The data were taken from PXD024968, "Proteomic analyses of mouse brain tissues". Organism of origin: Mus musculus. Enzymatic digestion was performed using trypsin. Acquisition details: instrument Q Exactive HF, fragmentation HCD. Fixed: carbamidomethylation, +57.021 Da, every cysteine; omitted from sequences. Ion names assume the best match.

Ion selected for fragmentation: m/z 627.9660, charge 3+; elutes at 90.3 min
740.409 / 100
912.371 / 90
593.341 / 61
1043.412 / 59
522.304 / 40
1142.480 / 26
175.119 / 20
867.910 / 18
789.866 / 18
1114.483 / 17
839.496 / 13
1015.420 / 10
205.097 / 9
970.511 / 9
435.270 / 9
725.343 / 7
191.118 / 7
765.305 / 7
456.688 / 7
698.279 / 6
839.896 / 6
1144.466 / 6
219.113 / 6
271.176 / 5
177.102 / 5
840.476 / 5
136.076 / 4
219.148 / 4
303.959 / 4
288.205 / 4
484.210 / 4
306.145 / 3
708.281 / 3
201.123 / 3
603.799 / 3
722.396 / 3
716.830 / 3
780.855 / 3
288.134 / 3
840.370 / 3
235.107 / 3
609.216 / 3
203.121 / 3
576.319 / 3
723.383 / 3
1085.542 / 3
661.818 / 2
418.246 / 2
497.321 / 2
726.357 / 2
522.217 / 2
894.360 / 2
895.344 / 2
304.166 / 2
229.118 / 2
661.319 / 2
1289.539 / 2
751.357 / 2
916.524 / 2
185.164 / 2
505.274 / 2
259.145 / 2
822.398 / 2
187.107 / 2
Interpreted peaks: y1 = 175.12 | a2 = 177.10 | int FA-CO = 191.12 | int VE-CO = 201.12 | b2 = 205.10 | int FA = 219.11 | int VE = 229.12 | int SF = 235.11 | y2-NH3 = 271.18 | int FAS-H2O = 288.13 | y2 = 288.21 | b3 = 304.17 | int FAS = 306.15 | y3-NH3 = 418.25 | y3 = 435.27 | y4-NH3 = 505.27 | y4 = 522.30 | y5-NH3 = 576.32 | y5 = 593.34 | y11²⁺ = 661.32 | y11²⁺ iso1 = 661.82 | b6 = 698.28 | y12-NH3²⁺ = 716.83 | y6-H2O = 722.40 | y6-NH3 = 723.38 | y12²⁺ = 725.34 | y6 = 740.41 | y13-H2O²⁺ = 780.86 | y13²⁺ = 789.87 | y15²⁺ = 867.91 | b8-H2O = 894.36 | b8-NH3 = 895.34 | b8 = 912.37 | y8 = 970.51 | a9 = 1015.42 | b9 = 1043.41 | y9 = 1085.54 | a10 = 1114.48 | b10 = 1142.48 | b11 = 1289.54
Possible peptides: {"FGVEQDVDMVFASFIR, carrying a sodium ion in place of a proton (+21.982 Da) at an undetermined site": "90%"}
Source protein: Pyruvate kinase PKM (Pkm, P52480)
Protein positions: 231-246
Precursor neutral mass: 1880.876 Da